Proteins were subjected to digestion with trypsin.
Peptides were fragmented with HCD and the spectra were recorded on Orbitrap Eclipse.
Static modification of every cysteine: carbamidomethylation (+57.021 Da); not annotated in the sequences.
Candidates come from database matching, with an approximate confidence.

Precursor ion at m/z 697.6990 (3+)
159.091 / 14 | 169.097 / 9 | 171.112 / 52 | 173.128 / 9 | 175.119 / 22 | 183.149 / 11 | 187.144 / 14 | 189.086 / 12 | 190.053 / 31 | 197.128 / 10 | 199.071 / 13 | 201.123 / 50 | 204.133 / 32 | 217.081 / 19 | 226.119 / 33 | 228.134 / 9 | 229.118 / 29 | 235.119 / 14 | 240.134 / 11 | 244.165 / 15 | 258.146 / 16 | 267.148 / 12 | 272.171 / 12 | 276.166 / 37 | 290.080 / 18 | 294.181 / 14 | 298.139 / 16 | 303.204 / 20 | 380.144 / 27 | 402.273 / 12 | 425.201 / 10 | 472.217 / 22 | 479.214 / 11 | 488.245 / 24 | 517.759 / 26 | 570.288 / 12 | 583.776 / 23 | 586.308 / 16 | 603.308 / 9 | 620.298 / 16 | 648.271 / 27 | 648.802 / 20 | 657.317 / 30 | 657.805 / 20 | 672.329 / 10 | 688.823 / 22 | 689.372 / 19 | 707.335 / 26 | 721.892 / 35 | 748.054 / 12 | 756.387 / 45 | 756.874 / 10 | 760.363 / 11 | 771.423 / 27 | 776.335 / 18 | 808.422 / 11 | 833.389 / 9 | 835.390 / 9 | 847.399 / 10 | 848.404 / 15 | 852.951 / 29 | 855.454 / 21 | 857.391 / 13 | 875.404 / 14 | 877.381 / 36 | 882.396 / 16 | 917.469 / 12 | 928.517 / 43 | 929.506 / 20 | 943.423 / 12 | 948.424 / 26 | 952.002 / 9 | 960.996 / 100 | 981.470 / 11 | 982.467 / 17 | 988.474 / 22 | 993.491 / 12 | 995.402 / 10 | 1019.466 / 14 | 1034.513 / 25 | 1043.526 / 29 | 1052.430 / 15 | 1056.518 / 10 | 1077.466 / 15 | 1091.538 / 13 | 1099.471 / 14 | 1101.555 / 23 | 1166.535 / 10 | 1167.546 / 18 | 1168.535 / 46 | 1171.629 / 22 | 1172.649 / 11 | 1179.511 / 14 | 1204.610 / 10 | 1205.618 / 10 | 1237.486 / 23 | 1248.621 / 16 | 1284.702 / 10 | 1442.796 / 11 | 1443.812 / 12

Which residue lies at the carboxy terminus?
The residue is lysine (K).

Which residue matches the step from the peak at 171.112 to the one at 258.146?
Delta = 87.034; match: serine (S) (residue mass 87.032).

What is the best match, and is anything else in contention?
AVSEYVSAIKDPSNLDVVGK 0.99

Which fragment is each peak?
171.112 is b(2)+, 204.133 is y(2)+, 240.134 is b(3)-H2O+, 258.146 is b(3)+, 303.204 is y(3)+, 380.144 is internal SEY, 402.273 is y(4)+, 479.214 is internal VSEY, 586.308 is y(11)++, 721.892 is y(14)++, 771.423 is y(15)++, 852.951 is y(16)++, 917.469 is y(17)++, 928.517 is y(9)+, 952.002 is y(18)-H2O++, 960.996 is y(18)++, 1043.526 is y(10)+, 1171.629 is y(11)+, 1284.702 is y(12)+, 1442.796 is y(14)+, 1443.812 is y(14)+ iso1
Probably mixed in: HFIMQVVCEATQCPDTR, 3+, precursor 697.98. Ions: 175.119 is y(1)+, 276.166 is y(2)+, 488.245 is y(4)+, 648.271 is y(5)+, 657.317 is b(5)+, 756.387 is b(6)+, 776.335 is y(6)+, 855.454 is b(7)+, 877.381 is y(7)+, 1077.466 is y(9)+, 1237.486 is y(10)+